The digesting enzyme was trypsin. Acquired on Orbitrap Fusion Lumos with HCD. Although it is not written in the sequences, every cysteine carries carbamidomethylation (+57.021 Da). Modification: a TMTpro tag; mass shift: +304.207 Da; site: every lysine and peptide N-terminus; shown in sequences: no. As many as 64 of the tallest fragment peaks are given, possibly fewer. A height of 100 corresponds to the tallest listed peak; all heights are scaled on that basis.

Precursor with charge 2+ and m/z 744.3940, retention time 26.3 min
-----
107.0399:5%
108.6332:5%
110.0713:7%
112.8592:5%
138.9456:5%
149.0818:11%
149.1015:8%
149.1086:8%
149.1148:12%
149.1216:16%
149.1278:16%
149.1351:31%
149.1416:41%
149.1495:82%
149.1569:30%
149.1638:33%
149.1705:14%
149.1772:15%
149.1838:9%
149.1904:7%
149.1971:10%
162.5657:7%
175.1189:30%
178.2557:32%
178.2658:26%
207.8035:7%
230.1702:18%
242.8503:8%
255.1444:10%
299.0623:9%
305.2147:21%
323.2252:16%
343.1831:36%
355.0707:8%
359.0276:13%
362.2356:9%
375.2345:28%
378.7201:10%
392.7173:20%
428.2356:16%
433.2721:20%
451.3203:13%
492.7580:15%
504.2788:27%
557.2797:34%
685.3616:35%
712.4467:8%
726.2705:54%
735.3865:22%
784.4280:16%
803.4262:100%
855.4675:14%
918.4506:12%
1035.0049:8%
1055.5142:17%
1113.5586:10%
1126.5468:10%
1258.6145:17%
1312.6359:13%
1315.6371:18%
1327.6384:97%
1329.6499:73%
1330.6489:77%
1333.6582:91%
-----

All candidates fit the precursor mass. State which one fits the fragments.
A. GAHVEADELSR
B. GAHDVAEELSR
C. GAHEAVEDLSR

Selected: B, GAHDVAEELSR. b and y ion matches: 11 for A, 17 for B and 9 for C.

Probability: 0.99
Fragment ions: y1 = 175.1189, y3 = 375.2345, y4 = 504.2788, y7 = 803.4262, y8 = 918.4506, y9 = 1055.5142, y10 = 1126.5468, b1 = 362.2356, b2 = 433.2721, b4 = 685.3616, b5 = 784.4280, b5^2+ = 392.7173, b6 = 855.4675, b6^2+ = 428.2356, b7^2+ = 492.7580, b8 = 1113.5586, b8^2+ = 557.2797, precursor-H2O^2+ = 735.3865, immonium H = 110.0713, intact tag = 305.2147